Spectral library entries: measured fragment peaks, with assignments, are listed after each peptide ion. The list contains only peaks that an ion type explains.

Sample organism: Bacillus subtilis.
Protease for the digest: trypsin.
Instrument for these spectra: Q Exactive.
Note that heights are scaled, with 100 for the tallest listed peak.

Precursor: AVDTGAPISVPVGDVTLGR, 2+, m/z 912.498
143.117,3 "a2"
159.076,7 "int. TG"
171.113,3 "b2"
175.118,3 "y1"
183.148,14 "int. PI-CO"
211.144,11 "int. PI"
217.082,6 "int. DT"
230.113,3 "int. TGA"
232.139,6 "y2"
280.165,3 "int. PIS-H2O"
282.182,3 "int. API"
286.139,3 "b3"
298.175,12 "int. PIS"
345.141,13 "int. DTGA"
387.186,3 "b4"
397.242,3 "int. PISV"
444.212,7 "b5"
446.270,6 "y4"
497.243,9 "b6-H2O"
515.249,17 "b6"
545.342,9 "y5"
655.369,8 "y13++"
717.396,3 "y7"
1012.571,13 "y10"
1099.600,28 "y11"
1212.674,7 "y12"
1309.755,100 "y13"
1437.811,9 "y15"
Estimated probability: 99%

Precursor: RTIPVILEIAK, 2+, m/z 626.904
101.108,3 "imm K"
102.055,15 "imm E"
129.102,45 "y1-H2O"
130.086,29 "y1-NH3"
147.113,53 "y1"
185.127,4 "int. IA"
197.128,4 "int. PV"
200.140,14 "y2-H2O"
201.123,3 "y2-NH3"
215.138,4 "int. TI"
218.148,68 "y2"
243.134,15 "int. LE"
331.235,24 "y3"
340.727,10 "b6++"
356.216,5 "int. ILE"
371.234,4 "b3"
397.267,17 "b7++"
460.274,9 "y4"
461.785,20 "b8++"
567.356,22 "b5"
573.365,11 "y5"
617.892,4 "parent-H2O++"
618.387,12 "parent-NH3++"
652.451,3 "a6"
680.448,50 "b6"
765.531,5 "a7"
793.525,22 "b7"
882.558,4 "y8"
894.567,5 "a8"
922.569,100 "b8"
1035.639,29 "b9"
1078.699,15 "y10-H2O"
1106.681,29 "b10"
Estimated probability: 99%